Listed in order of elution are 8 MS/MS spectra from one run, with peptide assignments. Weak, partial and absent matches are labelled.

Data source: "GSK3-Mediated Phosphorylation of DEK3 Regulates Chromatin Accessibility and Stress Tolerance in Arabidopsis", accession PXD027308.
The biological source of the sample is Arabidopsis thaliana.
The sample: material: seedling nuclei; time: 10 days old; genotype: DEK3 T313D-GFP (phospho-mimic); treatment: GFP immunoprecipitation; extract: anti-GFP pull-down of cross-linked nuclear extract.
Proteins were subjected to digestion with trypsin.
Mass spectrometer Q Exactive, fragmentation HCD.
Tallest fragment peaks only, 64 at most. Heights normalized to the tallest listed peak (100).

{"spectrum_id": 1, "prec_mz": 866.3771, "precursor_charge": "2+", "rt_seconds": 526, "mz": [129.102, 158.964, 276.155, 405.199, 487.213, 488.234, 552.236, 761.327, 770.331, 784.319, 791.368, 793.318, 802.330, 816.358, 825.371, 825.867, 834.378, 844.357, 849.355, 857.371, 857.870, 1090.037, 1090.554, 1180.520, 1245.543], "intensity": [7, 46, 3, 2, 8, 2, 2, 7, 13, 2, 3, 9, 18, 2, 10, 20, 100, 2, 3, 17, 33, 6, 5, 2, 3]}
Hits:
1) KNEDNAETQKM(ox)EEK with a sodium ion in place of a proton (+21.982 Da) (unlocalised) 0.40
2) none of these 0.60
Peaks accounted for: y2+ at 276.155, y3+ at 405.199, y4+ at 552.236, y10+ at 1245.543, y13++ at 802.330, b4+ at 487.213, b10+ at 1180.520, b13++ at 793.318, y1-H2O+ at 129.102, y4-CH4SO+ at 488.234, y6-NH3+ at 791.368, y13-CH4SO++ at 770.331, b13-H2O++ at 784.319, precursor-CH4SO++ at 834.378, precursor-H2O++ at 857.371, precursor-NH3++ at 857.870

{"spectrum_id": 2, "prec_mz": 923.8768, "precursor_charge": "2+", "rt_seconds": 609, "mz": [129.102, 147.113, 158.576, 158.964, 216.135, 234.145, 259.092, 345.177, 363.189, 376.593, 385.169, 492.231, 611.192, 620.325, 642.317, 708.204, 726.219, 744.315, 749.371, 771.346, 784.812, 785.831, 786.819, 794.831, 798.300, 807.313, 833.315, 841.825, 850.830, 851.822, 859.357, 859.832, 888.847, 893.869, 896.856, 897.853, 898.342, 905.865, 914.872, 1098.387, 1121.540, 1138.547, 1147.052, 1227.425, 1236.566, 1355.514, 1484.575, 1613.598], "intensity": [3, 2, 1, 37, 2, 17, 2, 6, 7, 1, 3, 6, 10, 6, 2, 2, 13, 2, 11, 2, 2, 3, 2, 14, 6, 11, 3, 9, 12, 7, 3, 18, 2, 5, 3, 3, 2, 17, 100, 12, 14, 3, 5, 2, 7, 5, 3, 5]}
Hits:
1) EETNDDKEDEKEESK with a sodium ion in place of a proton (+21.982 Da); the site is not settled 0.90
Peaks accounted for: y1+ at 147.113, y2+ at 234.145, y3+ at 363.189, y4+ at 492.231, y5+ at 620.325, y6+ at 749.371, y9+ at 1121.540, y10+ at 1236.566, y12++ at 744.315, y13++ at 794.831, y14++ at 859.357, b2+ at 259.092, b5+ at 611.192, b6+ at 726.219, b9+ at 1098.387, b10+ at 1227.425, b11+ at 1355.514, b12+ at 1484.575, b13+ at 1613.598, b13++ at 807.313, b14++ at 850.830, y1-H2O+ at 129.102, y2-H2O+ at 216.135, y3-H2O+ at 345.177, y13-H2O++ at 785.831, b6-H2O+ at 708.204, b13-H2O++ at 798.300, b14-H2O++ at 841.825, precursor-H2O++ at 914.872

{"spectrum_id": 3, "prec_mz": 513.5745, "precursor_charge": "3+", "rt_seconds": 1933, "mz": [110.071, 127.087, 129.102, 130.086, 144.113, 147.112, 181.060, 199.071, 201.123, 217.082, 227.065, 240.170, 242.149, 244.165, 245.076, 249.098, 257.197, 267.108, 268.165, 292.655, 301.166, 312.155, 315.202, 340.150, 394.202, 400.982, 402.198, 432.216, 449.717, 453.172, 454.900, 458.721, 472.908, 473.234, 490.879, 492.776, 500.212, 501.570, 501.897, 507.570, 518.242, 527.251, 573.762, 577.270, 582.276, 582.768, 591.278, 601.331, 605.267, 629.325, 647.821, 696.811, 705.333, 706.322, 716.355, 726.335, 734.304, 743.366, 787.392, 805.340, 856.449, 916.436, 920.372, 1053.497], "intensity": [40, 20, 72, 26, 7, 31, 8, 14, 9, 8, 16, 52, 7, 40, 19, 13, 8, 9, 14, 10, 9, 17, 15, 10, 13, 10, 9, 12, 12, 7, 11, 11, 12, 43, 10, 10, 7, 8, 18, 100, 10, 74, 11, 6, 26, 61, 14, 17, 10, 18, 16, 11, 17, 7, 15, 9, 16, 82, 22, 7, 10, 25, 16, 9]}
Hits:
1) EDIQHEADKAN(-nh3)GTK 0.70
2) none of these 0.30
Peaks accounted for: y1+ at 147.112, y4+ at 402.198, y5+ at 473.234, y6+ at 601.331, y6++ at 301.166, y7+ at 716.355, y8+ at 787.392, y8++ at 394.202, y9+ at 916.436, y9++ at 458.721, y10+ at 1053.497, y10++ at 527.251, y11++ at 591.278, y12++ at 647.821, y12+++ at 432.216, y13++ at 705.333, b2+ at 245.076, y1-H2O+ at 129.102, y1-NH3+ at 130.086, y6-NH3++ at 292.655, y9-H2O++ at 449.717, y10-H2O++ at 518.242, y11-H2O++ at 582.276, y11-NH3++ at 582.768, b2-H2O+ at 227.065, b3-H2O+ at 340.150, b5-H2O+ at 605.267, b6-H2O+ at 734.304, b7-H2O+ at 805.340, b8-H2O+ at 920.372, a2+ at 217.082, precursor-H2O+++ at 507.570, int(IQ) at 242.149, int(HE-H2O) at 249.098, int(HE) at 267.108, int(HEAD) at 453.172, imm. H at 110.071

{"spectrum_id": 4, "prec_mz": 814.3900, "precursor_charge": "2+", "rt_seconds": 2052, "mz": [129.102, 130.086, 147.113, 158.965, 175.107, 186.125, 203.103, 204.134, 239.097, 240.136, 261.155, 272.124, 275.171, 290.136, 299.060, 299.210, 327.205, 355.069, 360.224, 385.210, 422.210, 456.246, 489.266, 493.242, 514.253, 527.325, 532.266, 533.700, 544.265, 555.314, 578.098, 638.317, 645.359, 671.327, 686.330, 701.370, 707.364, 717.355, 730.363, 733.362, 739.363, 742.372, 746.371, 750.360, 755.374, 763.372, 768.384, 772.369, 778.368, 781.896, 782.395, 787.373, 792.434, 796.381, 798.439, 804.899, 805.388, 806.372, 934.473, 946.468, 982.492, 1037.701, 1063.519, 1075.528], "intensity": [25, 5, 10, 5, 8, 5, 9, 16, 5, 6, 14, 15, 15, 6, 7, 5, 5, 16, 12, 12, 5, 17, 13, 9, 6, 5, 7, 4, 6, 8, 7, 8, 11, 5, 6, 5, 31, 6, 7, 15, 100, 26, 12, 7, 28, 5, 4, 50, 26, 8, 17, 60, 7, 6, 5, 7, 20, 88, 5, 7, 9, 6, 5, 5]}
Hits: not identified

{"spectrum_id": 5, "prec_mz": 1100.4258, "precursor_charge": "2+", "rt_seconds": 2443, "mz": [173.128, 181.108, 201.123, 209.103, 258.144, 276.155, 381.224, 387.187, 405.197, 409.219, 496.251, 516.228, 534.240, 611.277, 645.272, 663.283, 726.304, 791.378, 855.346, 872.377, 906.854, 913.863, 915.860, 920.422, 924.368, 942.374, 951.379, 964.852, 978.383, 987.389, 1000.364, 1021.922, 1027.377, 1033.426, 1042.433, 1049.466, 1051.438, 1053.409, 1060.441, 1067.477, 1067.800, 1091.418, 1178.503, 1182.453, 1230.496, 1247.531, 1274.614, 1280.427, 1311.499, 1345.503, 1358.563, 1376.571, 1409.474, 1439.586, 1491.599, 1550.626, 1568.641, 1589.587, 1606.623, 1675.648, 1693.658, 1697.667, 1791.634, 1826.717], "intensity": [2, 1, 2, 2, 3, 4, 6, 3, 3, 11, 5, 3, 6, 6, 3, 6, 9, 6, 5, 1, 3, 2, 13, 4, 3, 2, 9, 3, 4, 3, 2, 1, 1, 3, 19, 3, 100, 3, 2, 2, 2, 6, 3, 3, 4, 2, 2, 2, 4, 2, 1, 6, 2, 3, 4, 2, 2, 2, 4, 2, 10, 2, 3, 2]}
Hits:
1) SLAHSDDES(ph)EEEKEEEEK 0.99
Peaks accounted for: y2+ at 276.155, y3+ at 405.197, y4+ at 534.240, y5+ at 663.283, y6+ at 791.378, y7+ at 920.422, y8+ at 1049.466, y9+ at 1178.503, y10+ at 1345.503, y14+ at 1791.634, y15++ at 964.852, y16++ at 1000.364, b2+ at 201.123, b4+ at 409.219, b5+ at 496.251, b6+ at 611.277, b7+ at 726.304, b8+ at 855.346, b11+ at 1280.427, b12+ at 1409.474, b17++ at 1027.377, y2-H2O+ at 258.144, y3-H2O+ at 387.187, y4-H2O+ at 516.228, y5-H2O+ at 645.272, y10-H3PO4+ at 1247.531, y11-H3PO4+ at 1376.571, y12-H3PO4+ at 1491.599, y13-H3PO4+ at 1606.623, y14-H3PO4+ at 1693.658, y15-H3PO4++ at 915.860, y16-H3PO4++ at 951.379, b9-H3PO4+ at 924.368, b10-H3PO4+ at 1053.409, b11-H3PO4+ at 1182.453, b12-H3PO4+ at 1311.499, b13-H3PO4+ at 1439.586, b14-H3PO4+ at 1568.641, b15-H3PO4+ at 1697.667, b16-H3PO4+ at 1826.717, b16-H3PO4++ at 913.863, b17-H3PO4++ at 978.383, a2+ at 173.128, a4+ at 381.224, precursor-H3PO4++ at 1051.438, precursor-H2O++ at 1091.418, int(AH-CO) at 181.108, int(AH) at 209.103

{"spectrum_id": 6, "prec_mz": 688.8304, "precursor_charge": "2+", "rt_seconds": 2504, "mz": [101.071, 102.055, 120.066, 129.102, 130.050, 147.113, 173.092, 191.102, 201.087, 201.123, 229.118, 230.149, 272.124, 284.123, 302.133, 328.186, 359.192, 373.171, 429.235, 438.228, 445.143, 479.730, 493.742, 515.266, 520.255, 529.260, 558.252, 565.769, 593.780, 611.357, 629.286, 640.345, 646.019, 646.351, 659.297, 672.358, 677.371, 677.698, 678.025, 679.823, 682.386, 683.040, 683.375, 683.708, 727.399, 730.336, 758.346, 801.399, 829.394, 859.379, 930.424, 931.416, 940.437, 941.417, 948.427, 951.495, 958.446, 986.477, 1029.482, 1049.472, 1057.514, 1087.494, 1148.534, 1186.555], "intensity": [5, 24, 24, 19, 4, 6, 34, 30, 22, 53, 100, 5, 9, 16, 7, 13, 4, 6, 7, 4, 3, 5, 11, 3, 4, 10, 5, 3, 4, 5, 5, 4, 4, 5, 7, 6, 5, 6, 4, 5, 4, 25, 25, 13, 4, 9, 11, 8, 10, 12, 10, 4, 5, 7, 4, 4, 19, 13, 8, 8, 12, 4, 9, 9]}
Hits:
1) VEVTKDEGQAEAT 0.99
Peaks accounted for: y1+ at 120.066, y2+ at 191.102, y9+ at 948.427, y10+ at 1049.472, y11+ at 1148.534, b2+ at 229.118, b3+ at 328.186, b4+ at 429.235, b6+ at 672.358, b7+ at 801.399, b9+ at 986.477, b9++ at 493.742, b10+ at 1057.514, b10++ at 529.260, b11+ at 1186.555, b11++ at 593.780, y1-H2O+ at 102.055, y2-H2O+ at 173.092, y3-H2O+ at 302.133, y4-H2O+ at 373.171, y6-H2O+ at 558.252, y11-H2O++ at 565.769, b10-H2O++ at 520.255, a2+ at 201.123, precursor-H2O++ at 679.823, int(AE) at 201.087, int(TK) at 230.149, int(AEA) at 272.124, imm. Q at 101.071

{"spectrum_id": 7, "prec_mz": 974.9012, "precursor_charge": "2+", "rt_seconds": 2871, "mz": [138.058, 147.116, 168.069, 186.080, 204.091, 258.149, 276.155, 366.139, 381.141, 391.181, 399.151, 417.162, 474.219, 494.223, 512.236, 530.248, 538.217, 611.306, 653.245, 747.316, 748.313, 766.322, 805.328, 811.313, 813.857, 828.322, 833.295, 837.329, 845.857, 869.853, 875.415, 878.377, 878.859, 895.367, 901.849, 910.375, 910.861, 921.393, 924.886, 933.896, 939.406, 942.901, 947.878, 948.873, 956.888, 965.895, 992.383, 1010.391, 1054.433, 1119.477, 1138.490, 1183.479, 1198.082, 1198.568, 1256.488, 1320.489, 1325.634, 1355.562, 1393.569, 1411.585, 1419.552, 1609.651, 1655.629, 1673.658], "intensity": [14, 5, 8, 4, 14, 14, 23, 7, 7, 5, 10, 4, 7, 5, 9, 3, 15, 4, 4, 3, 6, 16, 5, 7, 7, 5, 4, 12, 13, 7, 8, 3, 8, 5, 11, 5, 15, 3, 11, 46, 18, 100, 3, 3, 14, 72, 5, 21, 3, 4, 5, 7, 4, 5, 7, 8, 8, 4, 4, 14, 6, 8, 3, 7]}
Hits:
1) EEGTLVDEDKGTDM(ox)DEK with a sodium ion in place of a proton (+21.982 Da) (unlocalised) 0.90
Peaks accounted for: y2+ at 276.155, y3+ at 391.181, y4+ at 538.217, y5+ at 653.245, y7+ at 811.313, y8+ at 939.406, y9+ at 1054.433, y10+ at 1183.479, y11+ at 1320.489, y12+ at 1419.552, y15++ at 845.857, y16++ at 910.375, b4+ at 417.162, b5+ at 530.248, b7+ at 766.322, b8+ at 895.367, b9+ at 1010.391, b10+ at 1138.490, b13+ at 1411.585, b15+ at 1673.658, b15++ at 837.329, b16++ at 901.849, y4-CH4SO+ at 474.219, y7-CH4SO+ at 747.316, y8-CH4SO+ at 875.415, y8-H2O+ at 921.393, y10-CH4SO+ at 1119.477, y11-CH4SO+ at 1256.488, y12-CH4SO+ at 1355.562, y15-CH4SO++ at 813.857, y16-CH4SO++ at 878.377, b4-H2O+ at 399.151, b5-H2O+ at 512.236, b6-H2O+ at 611.306, b7-H2O+ at 748.313, b9-H2O+ at 992.383, b13-H2O+ at 1393.569, b15-CH4SO+ at 1609.651, b15-H2O+ at 1655.629, b15-H2O++ at 828.322, precursor-CH4SO++ at 942.901, precursor-H2O++ at 965.895

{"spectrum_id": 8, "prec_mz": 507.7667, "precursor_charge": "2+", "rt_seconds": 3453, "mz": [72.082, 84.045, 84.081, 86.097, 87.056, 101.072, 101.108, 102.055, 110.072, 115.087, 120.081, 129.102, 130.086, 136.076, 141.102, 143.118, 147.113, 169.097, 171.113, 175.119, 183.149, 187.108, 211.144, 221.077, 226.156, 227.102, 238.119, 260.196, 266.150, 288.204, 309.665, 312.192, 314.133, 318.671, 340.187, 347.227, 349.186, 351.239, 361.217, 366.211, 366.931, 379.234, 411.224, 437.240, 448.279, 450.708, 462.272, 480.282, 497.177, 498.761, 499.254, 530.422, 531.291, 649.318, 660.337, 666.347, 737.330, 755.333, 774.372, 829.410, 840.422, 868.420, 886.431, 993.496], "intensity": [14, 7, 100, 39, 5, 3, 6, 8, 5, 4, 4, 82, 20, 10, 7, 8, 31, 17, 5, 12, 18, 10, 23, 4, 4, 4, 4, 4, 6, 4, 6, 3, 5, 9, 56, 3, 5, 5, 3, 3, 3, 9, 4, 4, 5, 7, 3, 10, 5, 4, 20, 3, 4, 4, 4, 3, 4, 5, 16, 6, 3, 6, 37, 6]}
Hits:
1) KGYW(diox)TSLK 0.90
Peaks accounted for: y1+ at 147.113, y2+ at 260.196, y3+ at 347.227, y4+ at 448.279, y5+ at 666.347, y6+ at 829.410, y7+ at 886.431, b3+ at 349.186, b6+ at 755.333, b7+ at 868.420, y1-H2O+ at 129.102, y1-NH3+ at 130.086, y5-NH3+ at 649.318, b2-NH3+ at 169.097, b6-H2O+ at 737.330, a1+ at 101.108, a7+ at 840.422, precursor-H2O++ at 498.761, precursor-NH3++ at 499.254, imm. K-NH3 at 84.081, imm. L/I at 86.097, imm. Y at 136.076